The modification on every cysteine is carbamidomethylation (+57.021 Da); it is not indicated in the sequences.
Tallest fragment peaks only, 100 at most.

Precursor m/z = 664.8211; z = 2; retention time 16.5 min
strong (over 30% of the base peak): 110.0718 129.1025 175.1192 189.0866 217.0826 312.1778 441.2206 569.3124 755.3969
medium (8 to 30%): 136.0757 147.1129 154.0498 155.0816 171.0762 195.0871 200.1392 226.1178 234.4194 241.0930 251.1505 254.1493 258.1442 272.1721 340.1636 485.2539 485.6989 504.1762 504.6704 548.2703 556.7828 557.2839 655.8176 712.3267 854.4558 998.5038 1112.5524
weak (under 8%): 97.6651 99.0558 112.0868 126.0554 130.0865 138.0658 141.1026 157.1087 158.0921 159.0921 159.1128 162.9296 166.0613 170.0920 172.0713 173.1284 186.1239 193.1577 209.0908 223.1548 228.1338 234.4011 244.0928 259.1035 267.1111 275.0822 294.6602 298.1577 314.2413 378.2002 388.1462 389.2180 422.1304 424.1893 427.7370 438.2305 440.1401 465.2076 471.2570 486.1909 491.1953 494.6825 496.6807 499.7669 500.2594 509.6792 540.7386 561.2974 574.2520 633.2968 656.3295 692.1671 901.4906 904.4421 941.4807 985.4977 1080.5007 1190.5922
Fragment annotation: 175.12 y1; 312.18 y2; 441.22 y3; 569.31 y4; 755.40 y5; 378.20 y5++; 854.46 y6; 427.74 y6++; 941.48 y7; 471.26 y7++; 998.50 y8; 499.77 y8++; 1112.55 y9; 556.78 y9++; 217.08 b2; 388.15 b4; 574.25 b6; 157.11 y1-H2O; 158.09 y1-NH3; 424.19 y3-NH3; 548.27 y9-NH3++; 189.09 a2; 655.82 parent-H2O++; 172.07 internal-NG; 241.09 internal-NGS-H2O; 244.09 internal-EN; 258.14 internal-KE; 259.10 internal-NGS; 267.11 internal-EH; 110.07 imm H; 112.09 imm R-NH3; 159.09 imm W; 557.28 y9++ isotope
ID: SENGSVWKEHR
ID confidence: near certain
Elemental formula: C56H85N19O19; Intensity explained: 55%; Protein: Ankyrin-1 (ANK1, P16157); Residues: 1011-1021; Species: Homo sapiens; Observed mass: 1327.628 Da; Order not shown by the fragments: S1-E2

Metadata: Organism: Homo sapiens. Experimental condition: material: lung tissue; clinical group: adjacent non-tumor lung; method: label-free LC-MS/MS, Q Exactive, basic reversed-phase fractionation; fraction: bRPLC fraction 11. Protease used: trypsin. The fragments were produced by HCD.